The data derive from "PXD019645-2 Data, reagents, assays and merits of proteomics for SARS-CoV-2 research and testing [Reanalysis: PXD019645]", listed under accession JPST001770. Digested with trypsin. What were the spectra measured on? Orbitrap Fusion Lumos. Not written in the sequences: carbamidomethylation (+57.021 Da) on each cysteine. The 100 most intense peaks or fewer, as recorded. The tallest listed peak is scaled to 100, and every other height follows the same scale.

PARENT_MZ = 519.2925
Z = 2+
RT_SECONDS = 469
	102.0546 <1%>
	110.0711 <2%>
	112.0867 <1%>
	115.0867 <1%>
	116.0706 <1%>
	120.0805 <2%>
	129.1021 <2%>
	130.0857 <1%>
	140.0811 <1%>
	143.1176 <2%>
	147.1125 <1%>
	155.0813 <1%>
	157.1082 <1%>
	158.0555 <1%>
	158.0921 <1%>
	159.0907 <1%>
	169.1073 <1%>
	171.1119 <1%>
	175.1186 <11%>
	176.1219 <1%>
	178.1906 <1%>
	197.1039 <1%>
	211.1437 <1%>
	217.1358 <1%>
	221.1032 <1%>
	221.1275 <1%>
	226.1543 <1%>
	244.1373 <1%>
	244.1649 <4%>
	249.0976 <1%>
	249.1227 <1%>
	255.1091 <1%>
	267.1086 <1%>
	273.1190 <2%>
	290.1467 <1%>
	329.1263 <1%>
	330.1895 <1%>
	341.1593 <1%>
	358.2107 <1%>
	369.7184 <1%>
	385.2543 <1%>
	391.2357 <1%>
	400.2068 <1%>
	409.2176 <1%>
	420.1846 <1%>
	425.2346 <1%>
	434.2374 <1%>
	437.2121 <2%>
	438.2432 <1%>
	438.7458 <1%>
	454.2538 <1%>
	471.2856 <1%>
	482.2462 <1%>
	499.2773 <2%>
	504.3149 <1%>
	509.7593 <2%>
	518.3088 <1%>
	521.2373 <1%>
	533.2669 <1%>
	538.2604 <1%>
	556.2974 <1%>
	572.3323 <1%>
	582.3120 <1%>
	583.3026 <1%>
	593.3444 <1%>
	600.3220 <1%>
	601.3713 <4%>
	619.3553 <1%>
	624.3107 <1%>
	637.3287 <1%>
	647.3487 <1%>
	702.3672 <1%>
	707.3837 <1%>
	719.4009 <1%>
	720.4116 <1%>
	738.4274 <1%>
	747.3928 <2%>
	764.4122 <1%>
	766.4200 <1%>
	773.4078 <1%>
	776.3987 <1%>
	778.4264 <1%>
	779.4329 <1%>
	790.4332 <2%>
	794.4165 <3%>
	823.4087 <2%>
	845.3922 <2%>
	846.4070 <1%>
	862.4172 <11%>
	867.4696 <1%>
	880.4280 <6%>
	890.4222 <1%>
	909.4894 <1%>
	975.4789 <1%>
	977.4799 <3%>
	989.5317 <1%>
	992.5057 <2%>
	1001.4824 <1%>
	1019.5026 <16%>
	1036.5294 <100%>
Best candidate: GLEHPLFPK 0.90
Bonds covered: 7 of 8
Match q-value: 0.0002
Neutral mass: 1036.570 Da
Residues the ladder does not order: G1-L2
Identified fragments: 102.0546 (imm(E)) | 110.0711 (imm(H)) | 120.0805 (imm(F)) | 129.1021 (y1-H2O) | 130.0857 (y1-NH3) | 143.1176 (a2) | 147.1125 (y1) | 171.1119 (b2) | 226.1543 (y2-H2O) | 244.1649 (y2) | 369.7184 (y6 2+) | 391.2357 (y3) | 409.2176 (a4) | 425.2346 (y7-H2O 2+) | 434.2374 (y7 2+) | 437.2121 (b4) | 504.3149 (y4) | 601.3713 (y5) | 619.3553 (a6) | 647.3487 (b6) | 738.4274 (y6) | 766.4200 (a7) | 776.3987 (b7-H2O) | 794.4165 (b7) | 867.4696 (y7)